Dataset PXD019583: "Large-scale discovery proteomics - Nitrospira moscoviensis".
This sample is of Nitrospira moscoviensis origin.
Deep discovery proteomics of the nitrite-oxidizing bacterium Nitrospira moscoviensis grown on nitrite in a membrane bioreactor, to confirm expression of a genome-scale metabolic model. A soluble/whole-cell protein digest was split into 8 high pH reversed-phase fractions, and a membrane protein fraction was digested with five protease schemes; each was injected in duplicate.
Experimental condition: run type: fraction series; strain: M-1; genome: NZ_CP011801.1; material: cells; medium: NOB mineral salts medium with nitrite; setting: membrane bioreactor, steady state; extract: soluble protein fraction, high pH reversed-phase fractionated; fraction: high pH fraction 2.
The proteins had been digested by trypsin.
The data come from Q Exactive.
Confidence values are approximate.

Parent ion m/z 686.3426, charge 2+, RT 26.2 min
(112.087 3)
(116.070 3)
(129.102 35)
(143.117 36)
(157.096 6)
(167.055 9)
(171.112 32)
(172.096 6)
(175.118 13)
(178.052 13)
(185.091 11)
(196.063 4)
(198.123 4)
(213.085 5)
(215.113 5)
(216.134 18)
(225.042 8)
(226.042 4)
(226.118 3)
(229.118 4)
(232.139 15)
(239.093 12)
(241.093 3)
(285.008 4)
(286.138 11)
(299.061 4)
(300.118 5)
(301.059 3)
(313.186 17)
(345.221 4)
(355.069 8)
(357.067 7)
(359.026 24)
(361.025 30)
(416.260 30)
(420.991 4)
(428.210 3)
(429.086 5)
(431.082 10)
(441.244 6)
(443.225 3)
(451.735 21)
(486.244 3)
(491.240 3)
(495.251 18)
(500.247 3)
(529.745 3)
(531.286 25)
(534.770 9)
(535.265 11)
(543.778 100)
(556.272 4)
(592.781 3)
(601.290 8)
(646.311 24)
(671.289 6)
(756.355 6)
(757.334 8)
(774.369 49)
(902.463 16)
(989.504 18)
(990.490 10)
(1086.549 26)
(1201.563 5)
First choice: GLDPSKQDDAIGR (prob. 0.99)
Mods: none; Chemical formula: C56H94N18O22; Calculated monoisotopic mass: 1370.6790 Da; Mass error: -6.1 ppm; Protein match: Dyp-type peroxidase (NITMOv2_0083, A0A0K2G6G9); Taxon: Nitrospira moscoviensis; Residues the ladder does not order: G1-L2
Peak assignments: 112.09 Imm-R-NH3 | 143.12 a2 | 157.10 int. PS-CO | 171.11 b2 | 175.12 y1 | 185.09 int. PS | 198.12 int. SK-H2O | 213.09 int. DP | 215.11 y2-NH3 | 216.13 int. SK | 229.12 int. LD | 232.14 y2 | 286.14 b3 | 300.12 int. DPS | 313.19 int. PSK | 345.22 y3 | 416.26 y4 | 428.21 int. DPSK | 441.24 int. PSKQ | 443.23 y8-NH3++ | 451.74 y8++ | 486.24 y9-H2O++ | 495.25 y9++ | 531.29 y5 | 534.77 y10-H2O++ | 535.27 y10-NH3++ | 543.78 y10++ | 556.27 int. PSKQD | 592.78 y11-NH3++ | 601.29 y11++ | 646.31 y6 | 756.36 y7-H2O | 774.37 y7 | 902.46 y8 | 989.50 y9 | 1086.55 y10 | 1201.56 y11